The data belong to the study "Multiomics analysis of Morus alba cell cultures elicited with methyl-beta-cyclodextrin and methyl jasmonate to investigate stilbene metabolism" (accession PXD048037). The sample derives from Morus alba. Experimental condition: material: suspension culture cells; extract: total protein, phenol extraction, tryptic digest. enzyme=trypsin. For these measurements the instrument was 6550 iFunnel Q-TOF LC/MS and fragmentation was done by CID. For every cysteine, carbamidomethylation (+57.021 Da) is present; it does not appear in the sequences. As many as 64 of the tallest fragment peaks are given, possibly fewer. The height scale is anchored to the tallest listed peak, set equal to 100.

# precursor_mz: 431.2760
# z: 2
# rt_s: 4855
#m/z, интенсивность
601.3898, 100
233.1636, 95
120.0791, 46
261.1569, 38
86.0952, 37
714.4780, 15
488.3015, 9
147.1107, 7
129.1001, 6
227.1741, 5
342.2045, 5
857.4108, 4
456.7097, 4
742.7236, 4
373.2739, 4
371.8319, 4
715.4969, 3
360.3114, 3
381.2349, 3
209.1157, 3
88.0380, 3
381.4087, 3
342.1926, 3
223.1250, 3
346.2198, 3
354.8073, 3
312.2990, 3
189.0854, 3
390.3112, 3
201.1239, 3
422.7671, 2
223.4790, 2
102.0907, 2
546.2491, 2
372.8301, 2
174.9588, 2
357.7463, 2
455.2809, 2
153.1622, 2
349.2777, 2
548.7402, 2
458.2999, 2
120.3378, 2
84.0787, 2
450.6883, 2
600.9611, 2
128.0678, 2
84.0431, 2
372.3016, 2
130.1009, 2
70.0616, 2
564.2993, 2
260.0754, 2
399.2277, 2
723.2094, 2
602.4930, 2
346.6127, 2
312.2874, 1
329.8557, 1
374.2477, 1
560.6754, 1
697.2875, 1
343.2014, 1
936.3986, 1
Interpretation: FILDLLK (85%); else something else (15%)
Modifications: none
Formula: C43H72N8O10
Explained intensity: 78%
Bond coverage: 5 of 6
Residues whose order the peaks leave open: none
Fragment ions: 147.1107 is y1, 373.2739 is y3, 488.3015 is y4, 601.3898 is y5, 714.4780 is y6, 357.7463 is y6^2, 261.1569 is b2, 374.2477 is b3, 129.1001 is y1-H2O, 233.1636 is a2, 422.7671 is precursor-NH3^2, 227.1741 is int IL, 455.2809 is int ILDL, 84.0787 is imm. K-NH3, 86.0952 is imm. L/I, 88.0380 is imm. D, 120.0791 is imm. F